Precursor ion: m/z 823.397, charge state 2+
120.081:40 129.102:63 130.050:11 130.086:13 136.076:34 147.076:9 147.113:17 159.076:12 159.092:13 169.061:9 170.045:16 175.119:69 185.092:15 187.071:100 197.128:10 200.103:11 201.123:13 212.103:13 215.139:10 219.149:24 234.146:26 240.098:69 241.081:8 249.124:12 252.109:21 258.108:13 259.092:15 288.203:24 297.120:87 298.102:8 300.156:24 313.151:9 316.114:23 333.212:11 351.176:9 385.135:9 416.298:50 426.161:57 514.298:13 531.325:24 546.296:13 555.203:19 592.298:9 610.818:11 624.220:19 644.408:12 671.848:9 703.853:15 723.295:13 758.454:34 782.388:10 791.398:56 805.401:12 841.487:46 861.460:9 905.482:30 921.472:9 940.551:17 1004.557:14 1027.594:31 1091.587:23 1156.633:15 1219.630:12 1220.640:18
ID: AN(-17.03)AGEESVM(+15.99)NLDKLR, 70% or another sequence or form, 30%
Assignments: 159.076 int. GE-CO, 169.061 b2, 175.119 y1, 187.071 int. GE, 212.103 a3, 240.098 b3, 241.081 int. EE-H2O, 258.108 int. AGE, 259.092 int. EE, 288.203 y2, 297.120 b4, 298.102 int. GEE-H2O, 316.114 int. GEE, 416.298 y3, 426.161 b5, 514.298 y4-NH3, 531.325 y4, 546.296 y9++, 555.203 b6, 610.818 y10++, 624.220 b7-H2O, 644.408 y5, 671.848 y12-CH4SO++, 703.853 y12++, 723.295 b8-H2O, 758.454 y6, 791.398 p-CH4SO++, 841.487 y7-CH4SO, 905.482 y7, 940.551 y8-CH4SO, 1004.557 y8, 1027.594 y9-CH4SO, 1091.587 y9, 1156.633 y10-CH4SO, 1220.640 y10

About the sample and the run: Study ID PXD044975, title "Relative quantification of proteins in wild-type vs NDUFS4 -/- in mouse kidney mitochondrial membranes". Taxon: Mus musculus. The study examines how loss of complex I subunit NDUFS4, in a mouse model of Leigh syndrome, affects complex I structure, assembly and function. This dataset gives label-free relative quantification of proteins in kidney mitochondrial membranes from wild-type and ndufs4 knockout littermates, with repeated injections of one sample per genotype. Experimental condition: material: kidney mitochondrial membranes; genotype: wild type; health: healthy; time: age 4-5 weeks. Enzymatic digestion was performed using trypsin. The spectra come from Q Exactive HF, and fragmentation was by HCD.